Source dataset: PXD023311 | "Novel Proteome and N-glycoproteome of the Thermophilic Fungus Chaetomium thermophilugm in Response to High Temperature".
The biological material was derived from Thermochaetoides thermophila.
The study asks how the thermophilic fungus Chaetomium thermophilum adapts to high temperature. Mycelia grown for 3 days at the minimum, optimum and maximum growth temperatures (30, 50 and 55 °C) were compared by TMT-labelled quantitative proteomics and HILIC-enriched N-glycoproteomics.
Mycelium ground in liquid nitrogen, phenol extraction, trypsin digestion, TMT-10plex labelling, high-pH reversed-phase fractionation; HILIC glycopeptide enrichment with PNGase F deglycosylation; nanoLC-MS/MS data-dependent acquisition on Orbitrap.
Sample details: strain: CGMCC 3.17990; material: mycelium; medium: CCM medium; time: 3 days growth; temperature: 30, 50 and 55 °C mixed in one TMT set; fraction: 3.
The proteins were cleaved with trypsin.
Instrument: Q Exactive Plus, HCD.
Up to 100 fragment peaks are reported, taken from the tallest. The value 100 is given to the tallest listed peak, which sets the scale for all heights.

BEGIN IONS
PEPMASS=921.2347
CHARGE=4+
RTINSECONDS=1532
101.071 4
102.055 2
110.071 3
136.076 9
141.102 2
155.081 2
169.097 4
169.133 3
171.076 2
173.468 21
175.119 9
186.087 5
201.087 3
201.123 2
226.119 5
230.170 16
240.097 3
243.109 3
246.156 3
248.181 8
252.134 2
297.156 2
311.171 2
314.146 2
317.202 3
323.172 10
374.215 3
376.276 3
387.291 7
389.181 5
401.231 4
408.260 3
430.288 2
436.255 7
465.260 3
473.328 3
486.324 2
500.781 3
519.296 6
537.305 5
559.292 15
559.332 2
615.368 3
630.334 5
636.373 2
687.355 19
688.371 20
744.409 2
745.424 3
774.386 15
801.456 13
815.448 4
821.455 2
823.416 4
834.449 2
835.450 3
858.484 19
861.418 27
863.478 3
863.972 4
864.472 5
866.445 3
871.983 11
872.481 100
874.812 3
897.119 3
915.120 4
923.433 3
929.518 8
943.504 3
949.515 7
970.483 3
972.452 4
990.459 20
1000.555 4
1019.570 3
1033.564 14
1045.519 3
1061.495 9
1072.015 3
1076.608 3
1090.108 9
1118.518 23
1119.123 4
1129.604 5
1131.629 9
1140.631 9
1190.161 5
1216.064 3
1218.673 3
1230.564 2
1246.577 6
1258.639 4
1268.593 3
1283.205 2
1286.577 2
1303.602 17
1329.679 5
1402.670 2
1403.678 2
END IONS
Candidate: (tmt)-SLEEIQAEE(cam)AK(tmt)PGPAITVGQGAESSGAGQQAR, probability 0.50; else (tmt)-SLEEIQAE(cam)EAK(tmt)PGPAITVGQGAESSGAGQQAR, probability 0.05; else something unlisted, probability 0.45
Matched peaks for the first candidate:
mz,ion
101.071,imm(Q)
102.055,imm(E)
141.102,internal PA-CO
155.081,internal PG
169.097,internal PA
175.119,y_1
186.087,internal GQ
201.087,internal AE
201.123,internal TV
226.119,internal GPA
230.170,cleaved tag
243.109,internal GQG
246.156,y_2
252.134,internal PGP
314.146,internal GQQ
317.202,b_1
323.172,internal PGPA
374.215,y_3
430.288,b_2
436.255,internal PGPAI
537.305,internal PGPAIT
559.292,y_5
559.332,b_3
615.368,internal E(cam)AK(tmt)
630.334,y_6
687.355,y_7
688.371,b_4
744.409,internal EE(cam)AK(tmt)
774.386,y_8
801.456,b_5
861.418,y_9
863.478,b_11-H2O^2+
863.972,b_11-NH3^2+
864.472,b_11-NH3^2+ M+1
872.481,b_11^2+
929.518,b_6
949.515,b_13^2+
972.452,y_10-H2O
990.459,y_10
1000.555,b_7
1033.564,b_15^2+
1061.495,y_11
1090.108,b_16^2+
1118.518,y_12
1129.604,b_8
1131.629,b_17-H2O^2+
1140.631,b_17^2+
1190.161,b_18^2+
1218.673,b_19^2+
1246.577,y_13
1286.577,y_14-NH3
1303.602,y_14
1402.670,y_15
1403.678,y_15 M+1